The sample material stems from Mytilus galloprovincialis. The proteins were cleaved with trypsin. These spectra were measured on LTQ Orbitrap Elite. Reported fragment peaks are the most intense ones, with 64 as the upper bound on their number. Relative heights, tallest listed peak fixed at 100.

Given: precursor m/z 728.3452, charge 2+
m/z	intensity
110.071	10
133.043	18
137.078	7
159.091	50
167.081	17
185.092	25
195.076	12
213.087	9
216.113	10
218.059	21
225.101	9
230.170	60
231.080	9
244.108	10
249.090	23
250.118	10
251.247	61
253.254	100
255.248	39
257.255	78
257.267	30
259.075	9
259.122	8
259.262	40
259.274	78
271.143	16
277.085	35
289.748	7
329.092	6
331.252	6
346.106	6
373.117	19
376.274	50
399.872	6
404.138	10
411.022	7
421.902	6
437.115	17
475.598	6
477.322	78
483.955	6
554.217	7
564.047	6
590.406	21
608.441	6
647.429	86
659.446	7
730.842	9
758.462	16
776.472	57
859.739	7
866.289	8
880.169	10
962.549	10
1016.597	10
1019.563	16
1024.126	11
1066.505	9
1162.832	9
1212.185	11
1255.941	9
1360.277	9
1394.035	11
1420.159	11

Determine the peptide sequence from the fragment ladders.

From precursor m/z 728.3452 and charge 2+, the neutral mass comes to 1454.676 Da.

y ladder, starting at 19.018 for water plus a proton, read from the C-terminus:
y1 376.274: +357.256 = K(+229.16)
y2 477.322: +101.048 = T
y3 590.406: +113.084 = L/I
y4 647.429: +57.023 = G
y5 776.472: +129.043 = E
y6 962.549: +186.077 = W
y7 1019.563: +57.014 = G
The last y ion falls 436.12 short of MH+, which corresponds to an unread stretch

For the b series, read from the N-terminus and start from a proton (1.007):
b2 277.085: +276.078 = a gap that could be E + M(+15.99)
b3 437.115: +160.030 = C(+57.02)

So far the sequence reads [276.078 Da]C[Carbamidomethyl]GWEGLTK[TMT6plex], with masses in place of the unread parts. Any L could be I.

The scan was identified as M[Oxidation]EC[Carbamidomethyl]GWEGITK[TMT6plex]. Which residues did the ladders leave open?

- M[Oxidation]E: calculated 276.078, observed 276.078
The whole peptide comes to 1454.674 Da, against 1454.676 measured.

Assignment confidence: confident
Assigned peaks: 376.274: y1, 477.322: y2, 590.406: y3, 647.429: y4, 776.472: y5, 962.549: y6, 1019.563: y7, 277.085: b2, 437.115: b3, 758.462: y5-H2O, 213.087: b2-CH4SO, 259.075: b2-H2O, 373.117: b3-CH4SO, 249.090: a2, 404.138: internal-C[Carbamidomethyl]GW, 133.043: imm(C(cam)), 159.091: imm(W), 230.170: cleaved tag